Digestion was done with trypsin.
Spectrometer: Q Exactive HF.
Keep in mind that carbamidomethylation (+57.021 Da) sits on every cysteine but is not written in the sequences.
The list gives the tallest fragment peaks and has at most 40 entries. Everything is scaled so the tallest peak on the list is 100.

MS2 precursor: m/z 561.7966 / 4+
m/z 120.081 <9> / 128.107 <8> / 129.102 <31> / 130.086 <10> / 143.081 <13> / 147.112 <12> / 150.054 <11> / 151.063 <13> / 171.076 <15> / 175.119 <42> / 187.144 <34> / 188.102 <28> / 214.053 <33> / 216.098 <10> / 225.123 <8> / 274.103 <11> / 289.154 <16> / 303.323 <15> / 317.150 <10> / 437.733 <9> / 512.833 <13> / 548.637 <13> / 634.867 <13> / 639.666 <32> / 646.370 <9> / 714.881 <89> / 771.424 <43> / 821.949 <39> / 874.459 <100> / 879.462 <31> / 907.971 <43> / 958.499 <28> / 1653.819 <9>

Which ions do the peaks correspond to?
175.119 → y1 +R
512.833 → y8^2
634.867 → y10^2 +DE
714.881 → y11^2 +C
771.424 → y12^2 +L
821.949 → y13^2 +T
879.462 → y14^2 +D
907.971 → y15^2 +G
958.499 → y16^2 +T
216.098 → b2 +NT
188.102 → a2
274.103 → int. TGD

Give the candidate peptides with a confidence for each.
NTLTGDTLCDEKRPIILER
Chance of being right: 0.99

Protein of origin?
Elongation factor G (fusA, B9L7K0, Nautilia profundicola), residues 383 to 401.

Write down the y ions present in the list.
y1, y8, y10, y11, y12, y13, y14, y15 and y16.